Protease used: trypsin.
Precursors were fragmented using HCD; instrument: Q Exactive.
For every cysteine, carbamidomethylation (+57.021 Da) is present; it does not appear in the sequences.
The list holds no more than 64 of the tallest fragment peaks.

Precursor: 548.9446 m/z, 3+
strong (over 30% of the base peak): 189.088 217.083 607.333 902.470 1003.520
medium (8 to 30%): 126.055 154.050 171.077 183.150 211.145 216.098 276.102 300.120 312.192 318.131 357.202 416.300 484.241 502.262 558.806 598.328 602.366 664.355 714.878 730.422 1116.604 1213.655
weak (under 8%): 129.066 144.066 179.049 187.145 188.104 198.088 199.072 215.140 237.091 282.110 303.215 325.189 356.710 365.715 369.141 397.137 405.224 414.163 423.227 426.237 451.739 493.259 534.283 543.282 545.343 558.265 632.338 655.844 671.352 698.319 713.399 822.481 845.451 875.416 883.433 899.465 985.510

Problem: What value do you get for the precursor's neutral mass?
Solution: 1643.812 Da [(m/z − 1.00728) × 3].

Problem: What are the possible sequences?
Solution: SETNPLTGDQGEIRK
Posterior probability: 0.99

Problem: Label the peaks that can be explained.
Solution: 303.215 -> y2 | 416.300 -> y3 | 545.343 -> y4 | 602.366 -> y5 | 730.422 -> y6 | 365.715 -> y6++ | 845.451 -> y7 | 423.227 -> y7++ | 902.470 -> y8 | 451.739 -> y8++ | 1003.520 -> y9 | 502.262 -> y9++ | 1116.604 -> y10 | 558.806 -> y10++ | 1213.655 -> y11 | 607.333 -> y11++ | 664.355 -> y12++ | 714.878 -> y13++ | 217.083 -> b2 | 318.131 -> b3 | 713.399 -> y6-NH3 | 356.710 -> y6-H2O++ | 357.202 -> y6-NH3++ | 985.510 -> y9-H2O | 493.259 -> y9-H2O++ | 598.328 -> y11-H2O++ | 655.844 -> y12-NH3++ | 199.072 -> b2-H2O | 300.120 -> b3-H2O | 414.163 -> b4-H2O | 189.088 -> a2 | 183.150 -> int(PL-CO) | 187.145 -> int(LT-CO) | 188.104 -> int(TN-CO) | 198.088 -> int(TN-H2O) | 211.145 -> int(PL) | 215.140 -> int(LT) | 216.098 -> int(TN) | 312.192 -> int(PLT) | 325.189 -> int(NPL) | 426.237 -> int(TNPL) | 484.241 -> int(PLTGD)

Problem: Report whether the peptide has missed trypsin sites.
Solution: Yes, 1; the enzyme did not cut after R14.

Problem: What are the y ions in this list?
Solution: y2, y3, y4, y5, y6, y7, y8, y9, y10, y11, y12 and y13.

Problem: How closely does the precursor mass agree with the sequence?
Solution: Referenced to the computed m/z of 548.9444, the error is +0.3 ppm.